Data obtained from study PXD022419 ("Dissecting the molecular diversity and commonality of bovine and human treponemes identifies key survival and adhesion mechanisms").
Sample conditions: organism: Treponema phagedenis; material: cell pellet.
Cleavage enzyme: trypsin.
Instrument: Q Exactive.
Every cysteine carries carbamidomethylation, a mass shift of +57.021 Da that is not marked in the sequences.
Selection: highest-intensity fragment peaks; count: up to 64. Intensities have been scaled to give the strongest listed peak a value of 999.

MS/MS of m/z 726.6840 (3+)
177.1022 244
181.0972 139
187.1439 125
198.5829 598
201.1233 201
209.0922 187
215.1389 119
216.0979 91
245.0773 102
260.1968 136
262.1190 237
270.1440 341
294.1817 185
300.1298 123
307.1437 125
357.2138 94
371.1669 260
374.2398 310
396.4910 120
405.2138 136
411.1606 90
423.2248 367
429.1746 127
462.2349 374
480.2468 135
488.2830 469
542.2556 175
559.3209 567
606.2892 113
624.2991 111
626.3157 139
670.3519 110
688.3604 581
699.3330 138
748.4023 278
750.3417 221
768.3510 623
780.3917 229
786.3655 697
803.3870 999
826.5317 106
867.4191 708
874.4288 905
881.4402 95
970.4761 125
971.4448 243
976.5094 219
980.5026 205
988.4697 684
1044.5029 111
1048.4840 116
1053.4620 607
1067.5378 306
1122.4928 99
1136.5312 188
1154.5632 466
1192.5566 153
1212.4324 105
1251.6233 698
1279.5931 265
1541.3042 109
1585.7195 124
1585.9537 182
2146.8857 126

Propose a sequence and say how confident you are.
EPITGGSGSISGFNADEANNLK
ID confidence: confident, 99%
Not ruled out: none

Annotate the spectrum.
y2 at 260.1968, y3 at 374.2398, y4 at 488.2830, y5 at 559.3209, y6 at 688.3604, y7 at 803.3870, y8 at 874.4288, y9 at 988.4697, y11 at 1192.5566, y12 at 1279.5931, b8 at 699.3330, b9 at 786.3655, y3-NH3 at 357.2138, y6-H2O at 670.3519, y9-NH3 at 971.4448, b2-H2O at 209.0922, b4-H2O at 423.2248, b5-H2O at 480.2468, b7-H2O at 624.2991, b9-H2O at 768.3510, b10-H2O at 881.4402, int. IT-CO at 187.1439, int. SI at 201.1233, int. IT at 215.1389, int. TGG at 216.0979, int. DE at 245.0773, int. FN at 262.1190, int. ANN at 300.1298, int. ISGF at 405.2138, int. EANN at 429.1746
Likely also present: AMPSSLSYEEALR [z=2] - y6 at 780.3917, y7 at 867.4191, y8 at 980.5026, y9 at 1067.5378, y10 at 1154.5632, y11 at 1251.6233